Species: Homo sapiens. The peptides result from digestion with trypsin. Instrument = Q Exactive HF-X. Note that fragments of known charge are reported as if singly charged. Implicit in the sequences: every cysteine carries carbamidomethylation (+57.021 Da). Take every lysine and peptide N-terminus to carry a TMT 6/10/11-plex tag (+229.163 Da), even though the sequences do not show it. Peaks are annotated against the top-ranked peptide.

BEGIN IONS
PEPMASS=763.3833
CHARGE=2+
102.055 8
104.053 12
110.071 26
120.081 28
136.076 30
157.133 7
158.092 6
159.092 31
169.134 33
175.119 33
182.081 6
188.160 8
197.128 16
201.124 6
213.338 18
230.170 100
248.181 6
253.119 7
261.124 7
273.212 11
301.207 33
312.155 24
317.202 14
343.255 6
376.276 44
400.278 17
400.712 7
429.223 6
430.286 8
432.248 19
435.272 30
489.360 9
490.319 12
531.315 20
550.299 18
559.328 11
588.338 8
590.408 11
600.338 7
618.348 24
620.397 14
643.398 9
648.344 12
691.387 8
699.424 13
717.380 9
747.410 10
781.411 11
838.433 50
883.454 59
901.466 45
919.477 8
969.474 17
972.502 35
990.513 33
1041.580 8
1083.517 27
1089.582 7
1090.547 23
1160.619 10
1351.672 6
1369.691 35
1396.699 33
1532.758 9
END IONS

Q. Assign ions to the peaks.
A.
  301.21 b1 +A
  432.25 b2 +M
  531.32 b3 +V
  618.35 b4 +S
  781.41 b5 +Y
  838.43 b6 +G
  969.47 b7 +M
  1083.52 b8 +N
  600.34 b4-H2O
  273.21 a1
  312.16 int. PVD
  104.05 M immonium
  136.08 Y immonium
  230.17 cleaved tag

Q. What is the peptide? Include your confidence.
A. AMVSYGMNPVDL
Posterior probability: 99%

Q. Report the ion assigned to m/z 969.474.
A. m/z 969.474 is labelled b7, which refers to the first 7 residues (AMVSYGM), charge 1+.

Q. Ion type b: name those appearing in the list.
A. b1, b2, b3, b4, b5, b6, b7 and b8.

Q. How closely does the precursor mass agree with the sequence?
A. From the calculated m/z, 763.3832, an error of +0.1 ppm follows.

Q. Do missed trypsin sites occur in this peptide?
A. Missed sites: 0.